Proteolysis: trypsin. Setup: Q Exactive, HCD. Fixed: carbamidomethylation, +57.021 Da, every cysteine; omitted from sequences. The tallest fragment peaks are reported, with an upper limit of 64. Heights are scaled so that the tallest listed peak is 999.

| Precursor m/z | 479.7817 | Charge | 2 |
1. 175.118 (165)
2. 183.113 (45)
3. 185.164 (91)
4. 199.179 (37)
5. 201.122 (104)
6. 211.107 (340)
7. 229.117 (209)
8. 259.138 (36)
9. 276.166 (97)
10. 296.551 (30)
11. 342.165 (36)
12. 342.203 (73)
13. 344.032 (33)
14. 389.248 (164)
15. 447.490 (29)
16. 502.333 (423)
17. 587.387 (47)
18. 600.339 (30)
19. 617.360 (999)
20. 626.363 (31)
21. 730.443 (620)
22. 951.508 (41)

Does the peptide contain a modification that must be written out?
Yes. On the peptide: acetylation on the N-terminus.

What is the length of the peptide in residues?
It contains 8 residues.

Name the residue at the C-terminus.
Residue: arginine (R).

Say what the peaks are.
- 175.118: y1 +R
- 276.166: y2 +T
- 389.248: y3 +L
- 502.333: y4 +I
- 617.360: y5 +D
- 730.443: y6 +I
- 229.117: b2 +(ac)-SV
- 342.203: b3 +I
- 259.138: y2-NH3
- 600.339: y5-NH3
- 211.107: b2-H2O
- 201.122: a2

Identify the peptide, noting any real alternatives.
(ac)-SVIDILTR
Conf.: 99%
Next best: none

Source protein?
Syntaxin-71-like (LOC104218712, A0A1U7VMJ0, Nicotiana sylvestris), residues 2 to 9 (shared; other genes: 4).